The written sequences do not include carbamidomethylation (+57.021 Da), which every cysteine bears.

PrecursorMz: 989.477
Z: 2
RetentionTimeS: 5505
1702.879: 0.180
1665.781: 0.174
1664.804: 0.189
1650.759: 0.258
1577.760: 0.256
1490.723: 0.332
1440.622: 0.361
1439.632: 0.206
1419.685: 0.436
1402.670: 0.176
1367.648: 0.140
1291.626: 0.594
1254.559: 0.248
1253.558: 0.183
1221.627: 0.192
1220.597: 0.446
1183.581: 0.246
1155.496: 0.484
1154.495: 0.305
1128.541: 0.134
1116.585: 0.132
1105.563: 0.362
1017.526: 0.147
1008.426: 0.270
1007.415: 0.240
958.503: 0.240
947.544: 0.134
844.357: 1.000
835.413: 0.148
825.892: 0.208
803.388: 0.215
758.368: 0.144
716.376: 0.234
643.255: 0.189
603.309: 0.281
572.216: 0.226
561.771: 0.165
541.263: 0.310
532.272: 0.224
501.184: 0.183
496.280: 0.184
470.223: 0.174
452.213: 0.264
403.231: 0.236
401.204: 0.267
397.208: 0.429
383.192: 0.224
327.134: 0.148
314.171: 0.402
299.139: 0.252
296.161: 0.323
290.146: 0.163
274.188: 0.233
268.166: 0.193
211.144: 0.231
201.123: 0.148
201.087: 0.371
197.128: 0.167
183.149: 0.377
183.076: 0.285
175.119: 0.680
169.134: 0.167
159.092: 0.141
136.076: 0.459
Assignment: (+26.02)-SSLSSAQADFNQLAELDR (75%) / none of these (25%)
Fragment assignments: 175.119 is y1, 1291.626 is y11, 1220.597 is y10, 1419.685 is y12, 314.171 is b3, 201.087 is b2, 1105.563 is y9, 1490.723 is y13, 296.161 is b3-H2O, 541.263 is b6-H2O, 183.076 is b2-H2O, 603.309 is y5, 401.204 is b4, 1577.760 is y14, 958.503 is y8, 403.231 is y3, 383.192 is b4-H2O, 532.272 is y4, 1402.670 is y12-NH3, 470.223 is b5-H2O, 290.146 is y2, 201.123 is internal-SL, 758.368 is b8

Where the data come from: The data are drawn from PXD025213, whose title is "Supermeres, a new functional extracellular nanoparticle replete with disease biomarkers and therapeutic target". The biological material was derived from Homo sapiens. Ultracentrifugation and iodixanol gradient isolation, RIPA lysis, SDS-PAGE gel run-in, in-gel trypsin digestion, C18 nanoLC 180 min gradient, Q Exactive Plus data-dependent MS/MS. Cleavage enzyme: trypsin. Tandem mass spectra were obtained on Q Exactive Plus by means of HCD fragmentation.